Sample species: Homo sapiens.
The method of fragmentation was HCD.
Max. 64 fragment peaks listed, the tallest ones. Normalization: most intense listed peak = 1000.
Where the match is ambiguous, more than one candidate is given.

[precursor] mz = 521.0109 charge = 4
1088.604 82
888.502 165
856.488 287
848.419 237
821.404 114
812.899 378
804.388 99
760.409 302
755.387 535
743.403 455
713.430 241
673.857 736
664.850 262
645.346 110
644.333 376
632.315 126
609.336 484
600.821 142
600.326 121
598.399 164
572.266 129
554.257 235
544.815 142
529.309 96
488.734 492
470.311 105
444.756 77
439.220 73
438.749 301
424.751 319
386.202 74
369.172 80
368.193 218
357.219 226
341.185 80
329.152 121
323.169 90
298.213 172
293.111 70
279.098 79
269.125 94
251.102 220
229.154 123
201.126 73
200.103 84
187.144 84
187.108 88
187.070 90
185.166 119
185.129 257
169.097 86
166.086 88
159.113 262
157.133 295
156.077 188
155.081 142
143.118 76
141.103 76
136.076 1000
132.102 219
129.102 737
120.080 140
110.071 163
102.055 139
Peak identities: 632.315 [y5] | 760.409 [y6 +K] | 888.502 [y7 +K] | 444.756 [y7(2+)] | 544.815 [y9(2+) +TV] | 609.336 [y10(2+) +E] | 673.857 [y11(2+) +E] | 755.387 [y12(2+) +Y] | 812.899 [y13(2+) +D] | 848.419 [y14(2+) +A] | 200.103 [b2 +QA] | 386.202 [b4 +SV] | 572.266 [b6 +AD] | 600.326 [y10-18(2+)] | 600.821 [y10-17(2+)] | 664.850 [y11-18(2+)] | 804.388 [y13-17(2+)] | 269.125 [b3-18] | 368.193 [b4-18] | 369.172 [b4-17] | 554.257 [b6-18] | 159.113 [int. SV-28] | 169.097 [int. SV-18] | 187.070 [int. AD] | 187.108 [int. SV] | 251.102 [int. DY-28] | 279.098 [int. DY] | 293.111 [int. YE] | 102.055 [imm(E)] | 136.076 [imm(Y)]
Possible identities:
* QASVADYEETVKKAREAW, very high
Modifications: none; Mass error: -3.9 ppm; Matched intensity: 50%; From protein: Alpha-aminoadipic semialdehyde dehydrogenase (ALDH7A1, P49419); Residues: 82-99; Species: Homo sapiens; Precursor neutral mass: 2080.014 Da